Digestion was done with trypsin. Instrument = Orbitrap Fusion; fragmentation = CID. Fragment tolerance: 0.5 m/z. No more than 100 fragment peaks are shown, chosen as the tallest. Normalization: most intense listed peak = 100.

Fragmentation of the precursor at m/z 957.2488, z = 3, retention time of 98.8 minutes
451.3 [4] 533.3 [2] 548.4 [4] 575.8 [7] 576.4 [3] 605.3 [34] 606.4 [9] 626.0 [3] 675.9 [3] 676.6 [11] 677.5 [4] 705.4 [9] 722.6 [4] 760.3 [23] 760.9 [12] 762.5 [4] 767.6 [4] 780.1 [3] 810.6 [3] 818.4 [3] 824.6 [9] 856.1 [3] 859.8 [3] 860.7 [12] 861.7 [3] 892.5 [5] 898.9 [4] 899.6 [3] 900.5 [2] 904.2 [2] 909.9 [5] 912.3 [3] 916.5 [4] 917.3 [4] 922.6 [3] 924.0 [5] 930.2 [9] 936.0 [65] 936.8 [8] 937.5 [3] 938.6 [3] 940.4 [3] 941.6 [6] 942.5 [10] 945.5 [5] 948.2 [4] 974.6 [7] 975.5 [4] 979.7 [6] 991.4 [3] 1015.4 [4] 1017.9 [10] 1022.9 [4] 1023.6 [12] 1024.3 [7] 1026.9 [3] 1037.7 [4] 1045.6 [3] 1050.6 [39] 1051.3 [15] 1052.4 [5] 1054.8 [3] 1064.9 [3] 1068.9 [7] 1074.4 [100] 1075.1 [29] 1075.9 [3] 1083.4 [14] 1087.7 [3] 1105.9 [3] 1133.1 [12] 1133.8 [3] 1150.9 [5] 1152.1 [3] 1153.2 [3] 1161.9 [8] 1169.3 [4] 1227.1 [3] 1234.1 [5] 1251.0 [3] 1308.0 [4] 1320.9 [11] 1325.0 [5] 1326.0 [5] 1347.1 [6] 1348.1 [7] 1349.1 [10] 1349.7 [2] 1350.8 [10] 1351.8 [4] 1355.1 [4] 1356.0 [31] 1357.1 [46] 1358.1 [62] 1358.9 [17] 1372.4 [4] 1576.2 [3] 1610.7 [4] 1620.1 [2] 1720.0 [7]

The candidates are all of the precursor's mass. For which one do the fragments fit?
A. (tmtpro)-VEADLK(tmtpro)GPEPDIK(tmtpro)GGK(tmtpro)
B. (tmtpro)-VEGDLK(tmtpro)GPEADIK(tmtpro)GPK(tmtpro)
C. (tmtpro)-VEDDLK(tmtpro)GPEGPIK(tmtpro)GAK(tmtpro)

Candidate B: (tmtpro)-VEGDLK(tmtpro)GPEADIK(tmtpro)GPK(tmtpro).

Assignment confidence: confident, 99%
Fragment ions: [(451.3, "y1"), (548.4, "y2"), (605.3, "y3"), (1037.7, "y4"), (1150.9, "y5"), (1620.1, "y10"), (810.6, "y10^2"), (1026.9, "y11^2"), (1083.4, "y12^2"), (760.9, "y13^3"), (1169.3, "y14^2"), (533.3, "b2"), (705.4, "b4"), (818.4, "b5"), (1251.0, "b6"), (1308.0, "b7"), (767.6, "b9^2"), (1720.0, "b11"), (860.7, "b11^2"), (1133.1, "b13^2"), (1161.9, "b14^2"), (1017.9, "y11-H2O^2"), (1074.4, "y12-H2O^2"), (606.4, "y3 13C")]